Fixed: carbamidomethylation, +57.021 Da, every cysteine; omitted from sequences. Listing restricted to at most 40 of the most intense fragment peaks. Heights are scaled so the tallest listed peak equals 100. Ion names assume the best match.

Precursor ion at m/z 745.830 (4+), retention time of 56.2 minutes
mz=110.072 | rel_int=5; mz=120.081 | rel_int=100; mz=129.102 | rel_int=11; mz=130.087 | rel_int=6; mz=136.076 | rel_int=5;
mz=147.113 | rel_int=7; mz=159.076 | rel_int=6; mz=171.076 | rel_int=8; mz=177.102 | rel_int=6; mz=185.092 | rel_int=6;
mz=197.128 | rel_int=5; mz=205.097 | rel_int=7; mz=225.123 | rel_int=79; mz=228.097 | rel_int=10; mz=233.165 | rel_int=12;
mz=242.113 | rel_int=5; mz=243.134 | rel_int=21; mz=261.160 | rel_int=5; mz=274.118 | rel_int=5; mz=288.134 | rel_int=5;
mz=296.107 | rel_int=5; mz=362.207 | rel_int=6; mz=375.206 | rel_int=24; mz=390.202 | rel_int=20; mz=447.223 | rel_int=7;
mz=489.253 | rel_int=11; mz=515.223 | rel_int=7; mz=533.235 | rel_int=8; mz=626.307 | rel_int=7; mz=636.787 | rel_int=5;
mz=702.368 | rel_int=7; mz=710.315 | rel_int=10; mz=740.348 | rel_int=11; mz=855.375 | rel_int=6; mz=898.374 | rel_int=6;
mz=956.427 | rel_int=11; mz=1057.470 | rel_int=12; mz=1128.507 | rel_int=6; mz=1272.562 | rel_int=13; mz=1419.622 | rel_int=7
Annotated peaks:
ion	m/z
y1	147.113
y3	375.206
y4	489.253
y5	626.307
y6	740.348
y7	855.375
y8	956.427
y9	1057.470
y10	1128.507
y12	1272.562
y12^2	636.787
y13	1419.622
y13^2	710.315
b2	243.134
b3	390.202
b4	447.223
y1-18	129.102
y1-17	130.087
b2-18	225.123
a3	362.207
internal GT	159.076
internal FG-28	177.102
internal FG	205.097
internal LF-28	233.165
internal LF	261.160
Imm-H	110.072
Imm-F	120.081
Possible peptides: {"(+42.01)-SLFGTTSGFGTSGTSMFGSATTDNHNPMK": "high, 99%"}
Formula: C126H190N34O46S2
Share of listed intensity explained: 84%
Bonds covered: 14 of 28
Species: Homo sapiens

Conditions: This one is from Homo sapiens. Peptides were produced with trypsin as the protease. Which fragmentation method? HCD.